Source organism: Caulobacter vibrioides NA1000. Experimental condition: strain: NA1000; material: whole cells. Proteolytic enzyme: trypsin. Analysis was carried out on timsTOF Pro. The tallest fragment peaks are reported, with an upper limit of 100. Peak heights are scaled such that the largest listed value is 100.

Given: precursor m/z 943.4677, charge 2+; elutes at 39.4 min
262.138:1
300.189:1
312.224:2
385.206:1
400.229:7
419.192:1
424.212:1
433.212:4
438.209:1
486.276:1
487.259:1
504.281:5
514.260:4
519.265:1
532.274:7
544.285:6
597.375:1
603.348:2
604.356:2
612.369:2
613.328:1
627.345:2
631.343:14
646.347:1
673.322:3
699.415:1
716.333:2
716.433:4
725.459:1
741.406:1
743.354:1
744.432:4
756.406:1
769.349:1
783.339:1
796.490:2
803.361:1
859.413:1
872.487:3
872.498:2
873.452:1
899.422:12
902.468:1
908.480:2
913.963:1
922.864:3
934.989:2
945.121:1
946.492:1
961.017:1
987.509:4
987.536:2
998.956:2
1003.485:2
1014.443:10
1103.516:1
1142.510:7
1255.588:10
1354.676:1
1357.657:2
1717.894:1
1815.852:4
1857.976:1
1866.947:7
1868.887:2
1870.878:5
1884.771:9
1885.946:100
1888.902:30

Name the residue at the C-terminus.
R (arginine).

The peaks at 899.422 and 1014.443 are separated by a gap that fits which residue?
The gap equals 115.021 and corresponds to aspartate (D), which has a residue mass of 115.027.

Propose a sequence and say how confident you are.
LGFDVVIQDPEEGSPAGR (almost certain, 99%)

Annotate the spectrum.
y4 = 400.23 | y5 = 487.26 | y6 = 544.29 | y7 = 673.32 | y9 = 899.42 | y10 = 1014.44 | y11 = 1142.51 | y12 = 1255.59 | y13 = 1354.68 | b4 = 433.21 | b5 = 532.27 | b6 = 631.34 | b7 = 744.43 | b8 = 872.49 | b9 = 987.51 | b5-H2O = 514.26 | b6-H2O = 613.33 | a5 = 504.28 | a6 = 603.35 | a7 = 716.43 | internal-GFDV = 419.19

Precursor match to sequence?
The mass error is -0.5 ppm, as the calculated m/z is 943.4682.

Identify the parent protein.
N5-carboxyaminoimidazole ribonucleotide synthase (purK, A0A0H3CBG8), residues 31 to 48.

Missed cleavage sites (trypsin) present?
No, none.